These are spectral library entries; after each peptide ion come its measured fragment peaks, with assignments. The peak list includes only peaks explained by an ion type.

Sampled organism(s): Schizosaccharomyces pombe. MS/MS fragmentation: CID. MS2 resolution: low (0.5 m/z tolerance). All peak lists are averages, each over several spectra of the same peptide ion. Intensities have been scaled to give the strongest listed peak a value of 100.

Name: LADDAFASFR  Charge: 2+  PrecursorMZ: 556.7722
175.2 = 4 [y1]
185.2 = 14 [b2]
300.3 = 12 [b3]
322.2 = 14 [y2]
397.2 = 5 [b4-H2O]
409.2 = 46 [y3]
410.3 = 6 [y3 isotope]
415.2 = 14 [b4]
468.2 = 9 [b5-H2O]
480.3 = 68 [y4]
481.3 = 7 [y4 isotope]
486.2 = 24 [b5]
547.9 = 81 [p-H2O++]
609.3 = 4 [y5-H2O]
615.3 = 9 [b6-H2O]
627.3 = 100 [y5]
628.3 = 15 [y5 isotope]
633.3 = 21 [b6]
634.3 = 5 [b6 isotope]
686.3 = 6 [b7-H2O]
698.4 = 37 [y6]
699.4 = 7 [y6 isotope]
704.3 = 18 [b7]
773.4 = 4 [b8-H2O]
791.4 = 8 [b8]
813.4 = 24 [y7]
814.4 = 5 [y7 isotope]
928.4 = 98 [y8]
929.4 = 21 [y8 isotope]
999.4 = 9 [y9]
Certainty: 99%